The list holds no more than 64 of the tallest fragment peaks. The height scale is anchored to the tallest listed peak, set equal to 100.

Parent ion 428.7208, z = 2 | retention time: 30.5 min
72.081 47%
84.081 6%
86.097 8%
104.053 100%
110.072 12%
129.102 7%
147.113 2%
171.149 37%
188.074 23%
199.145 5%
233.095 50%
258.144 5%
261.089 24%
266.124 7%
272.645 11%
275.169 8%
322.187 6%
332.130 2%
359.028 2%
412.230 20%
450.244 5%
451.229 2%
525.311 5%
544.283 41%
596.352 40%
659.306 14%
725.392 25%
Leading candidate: MEALHQK
Chance of being right: 0.99
Runners-up: none in contention
Modified residues: none
Molecular formula: C36H61N11O11S
Theoretical neutral mass: 855.4273 Da
Mass error: -0.3 ppm
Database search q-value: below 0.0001
Peak labels:
147.113 y1
275.169 y2
412.230 y3
525.311 y4
596.352 y5
725.392 y6
261.089 b2
332.130 b3
129.102 y1-H2O
258.144 y2-NH3
233.095 a2
266.124 int HQ
322.187 int ALH
450.244 int ALHQ
451.229 int EALH
84.081 imm. K-NH3
86.097 imm. L/I
104.053 imm. M
110.072 imm. H

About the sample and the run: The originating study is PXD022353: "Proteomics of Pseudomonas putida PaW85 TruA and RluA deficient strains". The sample originates from Pseudomonas putida KT2440. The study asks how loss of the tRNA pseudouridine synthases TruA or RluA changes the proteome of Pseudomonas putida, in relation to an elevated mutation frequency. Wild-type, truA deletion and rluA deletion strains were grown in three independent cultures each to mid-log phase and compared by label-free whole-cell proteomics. The sample: strain: PaW85 (KT2440 isogenic); material: whole cells; genotype: truA deletion; medium: M9 glucose + casamino acids; time: mid-log phase. The digestion used trypsin. What were the spectra measured on? LTQ Orbitrap XL.